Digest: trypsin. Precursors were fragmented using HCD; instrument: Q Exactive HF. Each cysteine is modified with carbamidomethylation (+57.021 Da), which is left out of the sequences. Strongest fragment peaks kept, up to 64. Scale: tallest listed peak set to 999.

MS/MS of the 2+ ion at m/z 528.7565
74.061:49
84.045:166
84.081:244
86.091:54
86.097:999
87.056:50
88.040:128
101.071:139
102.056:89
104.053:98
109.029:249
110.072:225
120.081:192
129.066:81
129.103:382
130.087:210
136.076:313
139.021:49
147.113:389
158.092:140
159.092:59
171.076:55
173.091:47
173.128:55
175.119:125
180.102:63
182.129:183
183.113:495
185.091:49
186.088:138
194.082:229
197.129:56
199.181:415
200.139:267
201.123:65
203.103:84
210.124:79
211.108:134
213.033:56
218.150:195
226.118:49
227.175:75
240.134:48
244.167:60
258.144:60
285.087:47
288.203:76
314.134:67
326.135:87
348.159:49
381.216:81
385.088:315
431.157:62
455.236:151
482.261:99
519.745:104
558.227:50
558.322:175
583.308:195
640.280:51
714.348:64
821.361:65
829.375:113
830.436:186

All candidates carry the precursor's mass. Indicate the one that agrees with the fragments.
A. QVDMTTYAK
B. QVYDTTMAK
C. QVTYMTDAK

Final answer: A, QVDMTTYAK. The counts of b and y ions that match are 7 for A, 3 for B and 3 for C.

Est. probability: 0.99
Annotation: {"Imm-T": 74.061, "Imm-Q-NH3": 84.045, "Imm-K-NH3": 84.081, "Imm-D": 88.040, "a1": 101.071, "Imm-M": 104.053, "y1-H2O": 129.103, "y1-NH3": 130.087, "Imm-Y": 136.076, "y1": 147.113, "a2": 200.139, "y2-NH3": 201.123, "b2-H2O": 210.124, "b2-NH3": 211.108, "y2": 218.150, "b3-NH3": 326.135, "y3": 381.216, "y4": 482.261, "parent-H2O++": 519.745, "b5-NH3": 558.227, "y5": 583.308, "y6": 714.348, "y7": 829.375}